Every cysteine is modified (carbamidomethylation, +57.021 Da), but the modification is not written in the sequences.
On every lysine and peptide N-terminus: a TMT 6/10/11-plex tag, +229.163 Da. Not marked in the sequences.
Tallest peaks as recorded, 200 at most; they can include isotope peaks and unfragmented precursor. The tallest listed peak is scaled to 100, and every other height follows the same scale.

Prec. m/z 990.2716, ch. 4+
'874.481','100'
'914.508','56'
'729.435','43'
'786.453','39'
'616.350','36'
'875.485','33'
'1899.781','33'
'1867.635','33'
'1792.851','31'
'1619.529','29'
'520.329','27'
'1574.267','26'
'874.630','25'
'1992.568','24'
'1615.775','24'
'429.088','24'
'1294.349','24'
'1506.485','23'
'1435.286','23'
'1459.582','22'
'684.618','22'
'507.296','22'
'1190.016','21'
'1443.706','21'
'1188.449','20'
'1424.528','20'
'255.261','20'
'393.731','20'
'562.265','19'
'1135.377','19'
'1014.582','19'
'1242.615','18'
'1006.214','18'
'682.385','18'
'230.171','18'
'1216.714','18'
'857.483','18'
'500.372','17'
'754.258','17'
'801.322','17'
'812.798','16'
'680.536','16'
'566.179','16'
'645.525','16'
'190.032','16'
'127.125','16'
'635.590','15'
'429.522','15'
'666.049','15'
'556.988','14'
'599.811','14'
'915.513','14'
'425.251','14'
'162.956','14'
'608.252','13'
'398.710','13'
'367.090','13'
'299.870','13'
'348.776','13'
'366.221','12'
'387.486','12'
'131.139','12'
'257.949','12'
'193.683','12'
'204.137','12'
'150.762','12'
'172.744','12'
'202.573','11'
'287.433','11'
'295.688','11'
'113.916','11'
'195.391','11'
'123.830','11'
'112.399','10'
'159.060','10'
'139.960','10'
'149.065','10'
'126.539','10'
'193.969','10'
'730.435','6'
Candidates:
* DASLLGQVVLGSSSGPGQGLLVNSWM[Oxidation]GDIPEQSGK | toss-up
Observed mass: 3957.057 Da
Ions assigned:
* 874.481 = y6
* 914.508 = b7
* 729.435 = b5
* 786.453 = b6
* 616.350 = b4
* 875.485 = y6 13C
* 1792.851 = y14
* 520.329 = y3
* 1242.615 = y22-18^2
* 230.171 = tag ion
* 127.125 = tag reporter
* 915.513 = b7 13C
* 131.139 = tag reporter
* 730.435 = b5 13C

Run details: This one is from Cyprinodon variegatus. Sample conditions: run type: fraction series; material: liver; sex: male; TMT mix: 5 ethinyl estradiol 100 ng/L pools and 5 solvent control (DMSO) pools; time: 7 days exposure. Digestion was done with trypsin. Analysis was carried out on LTQ Orbitrap Elite.